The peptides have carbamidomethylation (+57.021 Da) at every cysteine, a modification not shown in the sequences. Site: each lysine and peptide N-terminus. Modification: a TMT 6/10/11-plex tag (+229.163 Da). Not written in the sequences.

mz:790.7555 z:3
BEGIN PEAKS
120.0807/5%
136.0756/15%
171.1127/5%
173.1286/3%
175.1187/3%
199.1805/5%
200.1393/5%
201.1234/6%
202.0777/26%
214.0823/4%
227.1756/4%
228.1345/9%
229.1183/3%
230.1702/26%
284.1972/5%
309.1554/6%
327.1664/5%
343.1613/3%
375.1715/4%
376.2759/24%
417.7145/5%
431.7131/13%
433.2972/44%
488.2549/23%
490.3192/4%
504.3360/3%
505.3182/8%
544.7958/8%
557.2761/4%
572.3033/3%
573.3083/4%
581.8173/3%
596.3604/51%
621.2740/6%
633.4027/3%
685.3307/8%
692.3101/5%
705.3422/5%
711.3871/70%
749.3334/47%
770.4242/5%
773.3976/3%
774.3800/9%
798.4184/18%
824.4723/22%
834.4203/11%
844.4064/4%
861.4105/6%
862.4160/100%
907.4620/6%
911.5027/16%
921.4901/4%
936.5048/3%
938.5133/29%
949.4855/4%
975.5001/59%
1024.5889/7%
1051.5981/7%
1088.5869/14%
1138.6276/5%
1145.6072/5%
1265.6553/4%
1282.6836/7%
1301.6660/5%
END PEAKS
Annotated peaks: 136.0756 [immonium Y]; 171.1127 [int. GI]; 173.1286 [int. SL-CO]; 199.1805 [int. II-CO]; 200.1393 [int. LN-CO]; 201.1234 [int. SL]; 227.1756 [int. II]; 228.1345 [int. LN]; 229.1183 [int. ID]; 230.1702 [intact tag]; 284.1972 [int. GII]; 343.1613 [int. NID]; 376.2759 [y1]; 433.2972 [y2]; 557.2761 [b3-CH4SO]; 596.3604 [y3]; 621.2740 [b3]; 685.3307 [b5-CH4SO]; 692.3101 [b4]; 711.3871 [y4]; 749.3334 [b5]; 798.4184 [b6-CH4SO]; 824.4723 [y5]; 834.4203 [a6]; 844.4064 [b6-H2O]; 862.4160 [b6]; 911.5027 [b7-CH4SO]; 921.4901 [y6-NH3]; 938.5133 [y6]; 975.5001 [b7]; 1024.5889 [b8-CH4SO]; 1051.5981 [y7]; 1088.5869 [b8]; 1138.6276 [y8]; 1145.6072 [b9]; 1265.6553 [y10-NH3]; 1282.6836 [y10]; 1301.6660 [b11-H2O]
Candidates, best first:
* M[+15.9949]EDAGIILGSSLNIDYGK, confident, 99%
Mods: oxidation on M1
Molecular formula: C98[13C]8H174N22[15N]2O34S
Calculated mass: 2369.2554 Da
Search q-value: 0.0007
Precursor neutral mass: 2369.245 Da

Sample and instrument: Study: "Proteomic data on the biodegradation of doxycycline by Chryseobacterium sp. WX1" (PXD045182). Sample source (organism): Chryseobacterium sp. P567. Conditions of this sample: strain: WX1; material: cells; time: 24 h; medium: doxycycline degradation medium. The digest was prepared with trypsin. MS/MS on Orbitrap Exploris 480, fragmentation by HCD.